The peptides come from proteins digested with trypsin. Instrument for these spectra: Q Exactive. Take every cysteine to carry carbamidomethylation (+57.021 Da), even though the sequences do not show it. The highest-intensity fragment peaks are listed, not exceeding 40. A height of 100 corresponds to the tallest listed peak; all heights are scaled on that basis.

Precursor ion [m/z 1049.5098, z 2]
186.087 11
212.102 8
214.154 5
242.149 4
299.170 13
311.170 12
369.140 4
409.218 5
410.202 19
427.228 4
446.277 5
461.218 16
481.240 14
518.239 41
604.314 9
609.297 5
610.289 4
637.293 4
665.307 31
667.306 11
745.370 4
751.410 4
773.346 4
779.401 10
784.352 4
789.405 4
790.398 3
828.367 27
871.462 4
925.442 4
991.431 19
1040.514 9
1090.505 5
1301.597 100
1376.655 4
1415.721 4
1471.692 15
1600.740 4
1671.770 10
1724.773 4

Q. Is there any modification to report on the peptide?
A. No.

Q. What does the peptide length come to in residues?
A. Number of residues: 19.

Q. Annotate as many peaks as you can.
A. {"1301.597": "y11", "518.239": "y5", "665.307": "y6", "828.367": "y7", "991.431": "y8", "410.202": "b4-NH3", "461.218": "y4", "1471.692": "y13", "481.240": "b5-NH3", "299.170": "b3", "311.170": "internal PNV", "186.087": "internal GQ", "667.306": "b7-NH3", "779.401": "b8-H2O", "1671.770": "y15", "212.102": "internal PN", "214.154": "a2", "1090.505": "y9", "609.297": "b6-H2O", "409.218": "b4-H2O", "242.149": "b2", "1600.740": "y14", "427.228": "b4", "610.289": "b6-NH3", "637.293": "internal PNVYY"}

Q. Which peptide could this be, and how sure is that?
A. QLGQAEGIPNVYYFGPCGK
Chance of being right: 0.99
Other possibilities: nothing close

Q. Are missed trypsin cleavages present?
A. No site was missed.

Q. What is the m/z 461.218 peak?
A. The peak at m/z 461.218 comes from y4, that is, the last 4 residues (PCGK), charge 1+.